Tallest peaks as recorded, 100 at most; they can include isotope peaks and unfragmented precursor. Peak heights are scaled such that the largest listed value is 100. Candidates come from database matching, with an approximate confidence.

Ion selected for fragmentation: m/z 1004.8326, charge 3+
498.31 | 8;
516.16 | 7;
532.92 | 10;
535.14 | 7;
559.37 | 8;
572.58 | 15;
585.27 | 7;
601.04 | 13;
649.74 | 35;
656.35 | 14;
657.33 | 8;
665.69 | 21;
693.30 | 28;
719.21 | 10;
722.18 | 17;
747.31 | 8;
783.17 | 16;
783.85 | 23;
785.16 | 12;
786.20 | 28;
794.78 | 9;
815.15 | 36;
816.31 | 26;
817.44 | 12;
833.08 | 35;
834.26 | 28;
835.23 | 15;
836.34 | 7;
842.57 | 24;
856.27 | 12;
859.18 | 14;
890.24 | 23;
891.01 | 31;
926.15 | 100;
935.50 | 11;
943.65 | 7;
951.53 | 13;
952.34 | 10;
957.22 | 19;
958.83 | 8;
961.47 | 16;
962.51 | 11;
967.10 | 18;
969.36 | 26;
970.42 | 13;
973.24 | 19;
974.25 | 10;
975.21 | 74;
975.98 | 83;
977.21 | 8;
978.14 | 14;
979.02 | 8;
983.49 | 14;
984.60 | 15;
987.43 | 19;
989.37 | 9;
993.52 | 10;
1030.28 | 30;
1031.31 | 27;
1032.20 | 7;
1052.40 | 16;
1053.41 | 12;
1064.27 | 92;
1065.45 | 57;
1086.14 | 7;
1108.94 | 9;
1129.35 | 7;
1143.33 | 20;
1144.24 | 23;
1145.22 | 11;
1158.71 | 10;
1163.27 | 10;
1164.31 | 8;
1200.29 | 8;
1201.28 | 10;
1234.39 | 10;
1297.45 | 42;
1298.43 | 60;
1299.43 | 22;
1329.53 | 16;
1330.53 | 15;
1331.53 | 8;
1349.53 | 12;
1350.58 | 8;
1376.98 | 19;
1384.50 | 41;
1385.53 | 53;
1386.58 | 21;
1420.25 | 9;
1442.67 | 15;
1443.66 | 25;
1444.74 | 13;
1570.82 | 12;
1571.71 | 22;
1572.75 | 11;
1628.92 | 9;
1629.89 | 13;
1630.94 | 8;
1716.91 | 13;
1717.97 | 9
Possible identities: {"(+229.16)-AEETSSPVIGELWSPDQTAEASHVSR": 0.99}
Chemical formula: C126[13C]4H203N34[15N]O47 | Precursor mass error: +2.8 ppm | Intensity explained: 21% | Cleavages seen: 13 of 25 | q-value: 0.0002 | From protein: Ankyrin repeat and LEM domain-containing protein 2 (ANKLE2, Q86XL3) | Taxon: Homo sapiens | Precursor neutral mass: 3011.476 Da | Stretches of unproven order: A1-E3, T4-S5, S6-V8, G10-E11, P15-Q17, A19-E20, H23-R26
Ion assignments: 498.31 (y4) | 585.27 (y5) | 656.35 (y6) | 856.27 (y8) | 957.22 (y9) | 1297.45 (y12) | 649.74 (y12^2) | 1384.50 (y13) | 786.20 (y14^2) | 842.57 (y15^2) | 935.50 (y17^2) | 559.37 (b3) | 747.31 (b5) | 1030.28 (b8) | 1143.33 (b9) | 1329.53 (b11) | 1442.67 (b12) | 815.15 (b13^2) | 785.16 (y7 or y22^3) | 1200.29 (y11 or b10) | 657.33 (y6 isotope) | 1330.53 (b11 isotope)

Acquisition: Sample: Homo sapiens. Sample details: run type: fraction series; material: hiPSC-derived pancreatic endocrine cells and adult pancreatic islets (mixed in TMT pool); extract: basic pH reversed-phase peptide fraction. Enzyme: trypsin. Acquired on Orbitrap Fusion with CID. Fragment m/z values are accurate only to about 0.5.